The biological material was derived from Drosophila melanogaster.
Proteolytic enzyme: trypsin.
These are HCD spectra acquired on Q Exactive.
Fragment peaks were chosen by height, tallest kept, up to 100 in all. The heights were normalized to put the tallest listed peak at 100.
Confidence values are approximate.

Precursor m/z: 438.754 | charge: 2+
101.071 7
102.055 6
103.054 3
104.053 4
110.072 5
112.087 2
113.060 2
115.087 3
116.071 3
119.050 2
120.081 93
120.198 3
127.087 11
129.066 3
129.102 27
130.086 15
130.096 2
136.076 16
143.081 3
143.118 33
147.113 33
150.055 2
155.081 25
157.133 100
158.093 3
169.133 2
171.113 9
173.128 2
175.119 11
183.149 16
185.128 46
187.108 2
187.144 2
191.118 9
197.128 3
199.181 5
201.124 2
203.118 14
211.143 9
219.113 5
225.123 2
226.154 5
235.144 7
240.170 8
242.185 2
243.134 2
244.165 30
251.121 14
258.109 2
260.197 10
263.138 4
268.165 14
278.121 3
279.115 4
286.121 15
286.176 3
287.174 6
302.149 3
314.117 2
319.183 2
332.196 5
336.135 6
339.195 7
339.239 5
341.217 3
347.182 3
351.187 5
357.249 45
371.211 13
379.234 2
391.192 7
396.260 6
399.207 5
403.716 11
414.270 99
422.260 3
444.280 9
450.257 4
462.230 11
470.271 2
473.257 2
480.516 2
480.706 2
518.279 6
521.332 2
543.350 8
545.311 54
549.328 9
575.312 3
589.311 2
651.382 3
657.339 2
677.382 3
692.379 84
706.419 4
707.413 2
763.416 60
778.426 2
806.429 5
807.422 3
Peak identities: {"104.053": "immonium M", "120.081": "immonium F", "127.087": "internal GP-CO", "129.102": "y1-H2O", "130.086": "y1-NH3", "147.113": "y1", "155.081": "internal GP", "157.133": "a2", "183.149": "internal PL-CO", "185.128": "b2", "191.118": "internal AF-CO", "211.143": "internal PL", "219.113": "internal AF", "242.185": "y2-H2O", "251.121": "internal FM-CO", "260.197": "y2", "268.165": "internal GPL", "279.115": "internal FM", "286.121": "internal MGP", "332.196": "b3", "336.135": "internal FMG", "339.239": "y3-H2O", "357.249": "y3", "396.260": "y4-H2O", "399.207": "internal MGPL", "414.270": "y4", "545.311": "y5", "692.379": "y6", "763.416": "y7"}
First choice: LAFMGPLK
P(correct): 99%
Other possibilities: none in contention
PTMs: none
Chemical formula: C42H69N9O9S
Cleavages seen: 7 of 7
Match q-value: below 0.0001